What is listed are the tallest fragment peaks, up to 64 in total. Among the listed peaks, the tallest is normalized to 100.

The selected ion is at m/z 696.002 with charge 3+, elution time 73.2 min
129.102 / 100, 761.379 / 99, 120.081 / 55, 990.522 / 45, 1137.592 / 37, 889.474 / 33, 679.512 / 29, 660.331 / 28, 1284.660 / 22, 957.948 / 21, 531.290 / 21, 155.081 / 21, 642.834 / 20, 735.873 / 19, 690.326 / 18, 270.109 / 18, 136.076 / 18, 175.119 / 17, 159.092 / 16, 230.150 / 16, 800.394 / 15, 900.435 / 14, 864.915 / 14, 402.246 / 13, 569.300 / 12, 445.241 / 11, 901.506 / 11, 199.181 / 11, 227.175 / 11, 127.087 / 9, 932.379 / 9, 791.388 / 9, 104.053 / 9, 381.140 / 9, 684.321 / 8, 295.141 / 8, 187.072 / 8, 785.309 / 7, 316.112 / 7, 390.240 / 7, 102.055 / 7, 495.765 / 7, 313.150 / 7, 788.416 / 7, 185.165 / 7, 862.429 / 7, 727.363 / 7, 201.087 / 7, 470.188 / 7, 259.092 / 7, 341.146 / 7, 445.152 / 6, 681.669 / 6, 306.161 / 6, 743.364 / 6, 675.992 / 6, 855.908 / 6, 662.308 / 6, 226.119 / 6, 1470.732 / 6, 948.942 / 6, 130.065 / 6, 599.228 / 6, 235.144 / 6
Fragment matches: 761.379 y6; 120.081 immonium F; 990.522 y8; 1137.592 y9; 889.474 y7; 660.331 y5; 1284.660 y10; 957.948 y15++; 531.290 y4; 642.834 y10++; 735.873 y11++; 690.326 p-NH3+++; 270.109 b2-NH3; 175.119 y1; 159.092 immonium W; 230.150 internal TK; 800.394 y12++; 900.435 y14++; 864.915 y13++; 402.246 y3; 569.300 y9++; 445.241 y7++; 932.379 b7-NH3; 791.388 y12-H2O++; 187.072 internal DA; 785.309 b6-NH3; 316.112 internal DAE; 102.055 immonium E; 495.765 y8++; 727.363 y11-NH3++; 201.087 internal AE; 470.188 b4-NH3; 259.092 internal EE; 341.146 b3-NH3; 743.364 y6-H2O; 855.908 y13-H2O++; 1470.732 y11; 948.942 y15-H2O++; 599.228 b5-NH3
Suggested sequence: [Carbamyl]-KDAEEWFFTKTEELNR [0.90]
Formula: C93H136N24O31; Cleavages seen: 14 of 15; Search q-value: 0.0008; From protein: Keratin, type I cytoskeletal 14 (KRT14, P02533); Species: Homo sapiens; Order taken from the database: L14-N15

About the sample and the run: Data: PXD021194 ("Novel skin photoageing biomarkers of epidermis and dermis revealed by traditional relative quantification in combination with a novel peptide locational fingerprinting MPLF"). Derived from Homo sapiens. Sample details: material: skin epidermis. The digesting enzyme was trypsin. Fragmentation by HCD; spectra measured on Q Exactive.